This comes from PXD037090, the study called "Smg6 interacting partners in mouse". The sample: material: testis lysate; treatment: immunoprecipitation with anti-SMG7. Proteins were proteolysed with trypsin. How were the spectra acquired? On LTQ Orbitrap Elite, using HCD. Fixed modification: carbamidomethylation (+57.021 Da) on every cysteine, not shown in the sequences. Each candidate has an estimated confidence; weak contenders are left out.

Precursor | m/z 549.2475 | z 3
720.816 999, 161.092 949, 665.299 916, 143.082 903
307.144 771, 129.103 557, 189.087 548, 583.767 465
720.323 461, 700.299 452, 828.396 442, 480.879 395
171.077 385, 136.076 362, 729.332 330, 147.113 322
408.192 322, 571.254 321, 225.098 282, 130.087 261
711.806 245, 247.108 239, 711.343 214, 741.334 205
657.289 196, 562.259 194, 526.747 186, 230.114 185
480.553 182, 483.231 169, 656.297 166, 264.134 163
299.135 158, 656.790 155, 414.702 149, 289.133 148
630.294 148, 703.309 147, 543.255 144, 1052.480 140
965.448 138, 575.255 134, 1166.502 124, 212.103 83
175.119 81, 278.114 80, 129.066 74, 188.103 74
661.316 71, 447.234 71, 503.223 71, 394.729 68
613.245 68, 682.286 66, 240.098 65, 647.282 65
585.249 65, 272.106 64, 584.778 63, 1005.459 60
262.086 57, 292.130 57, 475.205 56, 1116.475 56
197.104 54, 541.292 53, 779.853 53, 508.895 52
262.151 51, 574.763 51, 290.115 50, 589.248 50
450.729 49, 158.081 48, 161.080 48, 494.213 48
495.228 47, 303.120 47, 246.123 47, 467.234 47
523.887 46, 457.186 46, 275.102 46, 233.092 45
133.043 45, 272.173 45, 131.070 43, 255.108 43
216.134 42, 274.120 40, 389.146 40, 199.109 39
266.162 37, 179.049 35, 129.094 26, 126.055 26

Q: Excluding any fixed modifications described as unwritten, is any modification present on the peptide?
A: Nope.

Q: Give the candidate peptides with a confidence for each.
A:
* STQYNSHKEYTCK (0.99)

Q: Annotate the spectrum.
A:
- 720.816: y11-17(2+)
- 161.092: a2
- 665.299: y10(2+)
- 307.144: y2
- 129.103: y1-18
- 189.087: b2
- 583.767: y9(2+)
- 720.323: y11-18(2+)
- 700.299: y5
- 828.396: y6
- 171.077: b2-18
- 136.076: imm(Y)
- 729.332: y11(2+)
- 147.113: y1
- 408.192: y3
- 571.254: y4
- 225.098: SH internal
- 130.087: y1-17
- 657.289: y10-17(2+) M+1
- 526.747: y8(2+)
- 230.114: TQ internal
- 483.231: y7(2+)
- 656.297: y10-18(2+)
- 264.134: QY-28 internal
- 299.135: b3-18
- 656.790: y10-17(2+)
- 414.702: y6(2+)
- 289.133: y2-18
- 1052.480: y8
- 965.448: y7
- 575.255: y9-17(2+)
- 212.103: TQ-18 internal
- 278.114: YN internal
- 682.286: y5-18
- 262.086: TC internal
- 292.130: QY internal
- 197.104: SH-28 internal
- 779.853: y12(2+)
- 574.763: y9-18(2+)
- 290.115: y2-17
- 467.234: NSHK internal
- 133.043: imm(C(cam))
- 266.162: HK internal

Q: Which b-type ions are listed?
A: b2.

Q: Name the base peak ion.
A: m/z 720.816: y11-17(2+), the last 11 residues (QYNSHKEYTCK), charge 2+ after loss of ammonia.

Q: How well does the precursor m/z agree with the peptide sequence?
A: A theoretical m/z of 549.2473 puts the error at +0.3 ppm.